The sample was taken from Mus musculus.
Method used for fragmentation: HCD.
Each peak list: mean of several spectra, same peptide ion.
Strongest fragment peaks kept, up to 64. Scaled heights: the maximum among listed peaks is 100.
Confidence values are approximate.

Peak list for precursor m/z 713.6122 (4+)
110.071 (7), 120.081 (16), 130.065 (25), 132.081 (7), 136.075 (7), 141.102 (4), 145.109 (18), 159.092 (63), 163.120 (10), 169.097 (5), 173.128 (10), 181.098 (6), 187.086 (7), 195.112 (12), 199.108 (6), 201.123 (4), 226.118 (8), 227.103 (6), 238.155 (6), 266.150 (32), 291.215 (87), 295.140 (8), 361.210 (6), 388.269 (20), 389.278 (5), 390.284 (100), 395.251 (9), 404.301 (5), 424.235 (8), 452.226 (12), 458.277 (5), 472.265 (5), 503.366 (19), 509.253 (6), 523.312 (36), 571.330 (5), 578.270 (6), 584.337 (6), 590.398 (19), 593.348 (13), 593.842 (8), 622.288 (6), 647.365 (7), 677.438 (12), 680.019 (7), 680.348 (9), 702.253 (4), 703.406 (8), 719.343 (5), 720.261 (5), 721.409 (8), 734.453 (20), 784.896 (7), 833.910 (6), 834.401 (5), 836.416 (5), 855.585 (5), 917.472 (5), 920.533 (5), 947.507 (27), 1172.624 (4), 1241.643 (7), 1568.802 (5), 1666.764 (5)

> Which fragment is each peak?
291.215 = y1 +K(+144.10), 390.284 = y2 +V, 503.366 = y3 +I, 590.398 = y4 +S, 677.438 = y5 +S, 734.453 = y6 +G, 920.533 = y7 +W, 593.348 = y10++ +PPA, 395.251 = b2 +(+144.10)-HL, 523.312 = b3 +Q, 721.409 = b5 +PT, 361.210 = b5++, 947.507 = b7 +PE, 1172.624 = b9 +PQ, 1666.764 = b13, 584.337 = y10-H2O++, 703.406 = b5-H2O, 1241.643 = b10-H3PO4, 1568.802 = b13-H3PO4, 784.896 = b13-H3PO4++, 917.472 = b16-H3PO4++, 141.102 = int(PA-CO), 169.097 = int(PA), 173.128 = int(SI-CO), 181.098 = int(PT-H2O), 195.112 = int(PP), 199.108 = int(PT), 201.123 = int(SI), 226.118 = int(QP), 227.103 = int(PE), 266.150 = int(PPA), 452.226 = int(PPAW), 509.253 = int(PPAWG), 720.261 = int(PQS(+79.97)PTE), 110.071 = immonium H, 159.092 = immonium W, 145.109 = intact tag, 593.842 = y10++ iso1

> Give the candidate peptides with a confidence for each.
1) (+144.10)-HLQPTPEPQS(+79.97)PTEPPAWGSSIVK(+144.10), 95%
2) (+144.10)-HLQPTPEPQSPT(+79.97)EPPAWGSSIVK(+144.10), 5%

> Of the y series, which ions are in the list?
y1, y2, y3, y4, y5, y6, y7 and y10.

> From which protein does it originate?
DENN domain-containing protein 4C (Dennd4c, A6H8H2), residues 962 to 984.

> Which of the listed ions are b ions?
b2, b3, b5, b7, b9 and b13.